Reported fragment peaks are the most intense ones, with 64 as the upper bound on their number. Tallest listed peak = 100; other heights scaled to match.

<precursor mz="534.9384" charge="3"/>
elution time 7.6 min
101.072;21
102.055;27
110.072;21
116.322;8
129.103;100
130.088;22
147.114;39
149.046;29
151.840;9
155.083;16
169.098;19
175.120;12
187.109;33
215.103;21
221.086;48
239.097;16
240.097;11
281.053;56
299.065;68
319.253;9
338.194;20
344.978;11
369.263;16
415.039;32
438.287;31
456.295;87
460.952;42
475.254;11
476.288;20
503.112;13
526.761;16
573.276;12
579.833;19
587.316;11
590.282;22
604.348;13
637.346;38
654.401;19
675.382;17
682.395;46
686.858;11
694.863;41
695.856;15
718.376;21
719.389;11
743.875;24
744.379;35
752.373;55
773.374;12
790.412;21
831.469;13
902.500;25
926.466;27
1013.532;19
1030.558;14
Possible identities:
#1 VDN[+0.9840]DKQALKDEAQK, firm, 99%
Precursor error: +2.3 ppm | Share of listed intensity explained: 38% | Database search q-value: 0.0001 | Protein: Mitochondrial outer membrane protein OM45 (OM45, P16547) | Taxon: Saccharomyces cerevisiae | Stretches of unproven order: E11-Q13
Fragment matches:
y_1	147.114
y_4	475.254
y_5	590.282
y_6	718.376
y_7	831.469
y_8	902.500
y_9	1030.558
y_10++	579.833
y_11++	637.346
y_12++	694.863
y_13++	752.373
b_2	215.103
b_9	1013.532
y_1-H2O	129.103
y_1-NH3	130.088
a_2	187.109
imm. Q	101.072
imm. E	102.055

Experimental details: The sample is from Saccharomyces cerevisiae. Sample conditions: material: mitochondria; genotype: fmp40 deletion; method: Orbitrap Exploris 480, DDA positive mode. Protein cleavage by trypsin. Ions fragmented via HCD.